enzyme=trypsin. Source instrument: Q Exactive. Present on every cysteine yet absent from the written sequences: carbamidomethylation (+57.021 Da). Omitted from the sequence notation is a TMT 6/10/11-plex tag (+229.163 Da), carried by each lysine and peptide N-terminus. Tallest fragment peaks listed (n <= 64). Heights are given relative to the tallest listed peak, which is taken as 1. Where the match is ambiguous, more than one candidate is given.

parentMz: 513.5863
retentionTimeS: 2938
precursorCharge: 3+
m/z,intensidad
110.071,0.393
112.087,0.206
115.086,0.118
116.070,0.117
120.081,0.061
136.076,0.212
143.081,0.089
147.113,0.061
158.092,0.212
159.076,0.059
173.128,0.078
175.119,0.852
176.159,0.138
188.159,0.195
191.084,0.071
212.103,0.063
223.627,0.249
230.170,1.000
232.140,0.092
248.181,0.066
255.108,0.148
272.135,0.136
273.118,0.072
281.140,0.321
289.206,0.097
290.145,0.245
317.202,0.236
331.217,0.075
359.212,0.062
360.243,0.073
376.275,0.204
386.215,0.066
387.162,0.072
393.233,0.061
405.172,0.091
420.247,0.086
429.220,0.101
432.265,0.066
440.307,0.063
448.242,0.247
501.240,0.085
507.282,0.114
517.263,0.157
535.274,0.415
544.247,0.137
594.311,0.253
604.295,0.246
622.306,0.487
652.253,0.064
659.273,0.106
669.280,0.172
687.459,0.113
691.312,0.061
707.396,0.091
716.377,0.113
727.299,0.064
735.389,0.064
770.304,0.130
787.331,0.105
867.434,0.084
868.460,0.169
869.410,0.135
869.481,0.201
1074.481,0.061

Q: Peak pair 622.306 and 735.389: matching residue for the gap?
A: The observed gap, 113.083, agrees with the residue mass of leucine or isoleucine (L/I), 113.084.

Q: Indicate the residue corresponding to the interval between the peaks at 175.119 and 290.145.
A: Gap: 115.026 | Match: aspartate (D) | Residue mass: 115.027

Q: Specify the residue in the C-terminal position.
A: It is arginine (R).

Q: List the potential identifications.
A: SMSSLQDDRDR
Probability: 99%
Alternative assignments: none close

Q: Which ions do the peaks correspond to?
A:
230.170  tag ion
175.119  y1
622.306  b4
535.274  b3
281.140  y4++
594.311  a4
223.627  y3++
448.242  b2
604.295  b4-H2O
290.145  y2
317.202  b1
158.092  y1-NH3
112.087  R-NH3 immonium
517.263  b3-H2O
544.247  y4-NH3
272.135  y2-H2O
507.282  a3
659.273  y5-NH3
787.331  y6-NH3
429.220  y3-NH3
289.206  a1
707.396  a5
420.247  a2
387.162  internal DDR
273.118  y2-NH3
735.389  b5
1074.481  y9-NH3

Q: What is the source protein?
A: Golgin subfamily B member 1 (GOLGB1, Q14789), residues 2193 to 2203.

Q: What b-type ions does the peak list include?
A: b1, b2, b3, b4 and b5.